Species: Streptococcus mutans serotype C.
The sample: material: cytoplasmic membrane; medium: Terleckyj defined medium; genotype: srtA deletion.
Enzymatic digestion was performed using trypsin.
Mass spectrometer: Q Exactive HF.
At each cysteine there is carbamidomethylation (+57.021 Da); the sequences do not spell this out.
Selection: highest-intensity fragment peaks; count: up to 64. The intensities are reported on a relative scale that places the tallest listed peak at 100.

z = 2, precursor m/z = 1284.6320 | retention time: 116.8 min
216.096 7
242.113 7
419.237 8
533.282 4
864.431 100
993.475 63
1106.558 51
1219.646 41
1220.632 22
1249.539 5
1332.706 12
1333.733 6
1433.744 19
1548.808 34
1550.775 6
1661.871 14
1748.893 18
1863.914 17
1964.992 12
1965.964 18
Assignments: 419.237 y3 | 533.282 y4 | 864.431 y7 | 993.475 y8 | 1106.558 y9 | 1219.646 y10 | 1332.706 y11 | 1433.744 y12 | 1548.808 y13 | 1661.871 y14 | 1748.893 y15 | 1863.914 y16 | 1964.992 y17 | 242.113 b3-H2O | 216.096 internal NT
Potential peptides:
- STAENTTDSLDTLIIEPYANPFR (0.99)
Modifications: none; Precursor error: +4.0 ppm; Explained intensity: 88%; Cleavages seen: 13 of 22; Protein match: phosphoenolpyruvate carboxykinase (ATP) (IGS65_001645, A0AAX1K3W5); Protein positions: 402-424; Species: Streptococcus mutans; Measured neutral mass: 2567.249 Da